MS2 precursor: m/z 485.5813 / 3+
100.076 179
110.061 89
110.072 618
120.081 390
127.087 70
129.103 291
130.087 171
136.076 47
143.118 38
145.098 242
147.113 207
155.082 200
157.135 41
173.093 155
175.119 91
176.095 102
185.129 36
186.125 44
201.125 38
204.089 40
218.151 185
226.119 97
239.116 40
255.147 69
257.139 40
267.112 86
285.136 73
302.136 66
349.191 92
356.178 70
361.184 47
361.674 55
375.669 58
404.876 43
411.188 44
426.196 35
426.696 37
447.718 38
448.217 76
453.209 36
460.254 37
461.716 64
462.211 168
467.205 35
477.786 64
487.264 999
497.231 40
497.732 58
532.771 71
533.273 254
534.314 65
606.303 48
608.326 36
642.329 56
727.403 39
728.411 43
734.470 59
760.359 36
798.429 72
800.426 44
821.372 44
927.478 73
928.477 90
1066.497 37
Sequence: ATAFHEAGHAIMAK - near certain
Modified residues: none; Molecular formula: C64H99N19O18S; Precursor error: +5.8 ppm; Explained intensity: 49%; Bond coverage: 11 of 13; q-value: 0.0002; Observed mass: 1453.722 Da
Peak annotations:
100.076 179 ?
110.061 89 ?
110.072 618 Imm-H
120.081 390 Imm-F
127.087 70 ?
129.103 291 y1-18
130.087 171 y1-17
136.076 47 ?
143.118 38 ?
145.098 242 a2
147.113 207 y1
155.082 200 b2-18
157.135 41 int AI-28
173.093 155 b2
175.119 91 ?
176.095 102 ?
185.129 36 int AI
186.125 44 ?
201.125 38 y2-17
204.089 40 ?
218.151 185 y2
226.119 97 b3-18
239.116 40 int HE-28
255.147 69 ?
257.139 40 int FH-28
267.112 86 int HE
285.136 73 int FH
302.136 66 ?
349.191 92 y3
356.178 70 ?
361.184 47 ?
361.674 55 ?
375.669 58 ?
404.876 43 ?
411.188 44 ?
426.196 35 ?
426.696 37 ?
447.718 38 ?
448.217 76 ?
453.209 36 ?
460.254 37 ?
461.716 64 b9^2
462.211 168 ?
467.205 35 ?
477.786 64 ?
487.264 999 ?
497.231 40 b10^2
497.732 58 ?
532.771 71 y10^2
533.273 254 ?
534.314 65 ?
606.303 48 y11^2
608.326 36 ?
642.329 56 ?
727.403 39 y7
728.411 43 ?
734.470 59 ?
760.359 36 ?
798.429 72 y8
800.426 44 ?
821.372 44 ?
927.478 73 y9
928.477 90 ?
1066.497 37 ?

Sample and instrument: The biological material was derived from Saccharomyces cerevisiae. Experimental condition: material: mitochondria; genotype: wild type; method: Orbitrap Exploris 480, DDA positive mode. The protease used was trypsin. Dissociation method: HCD.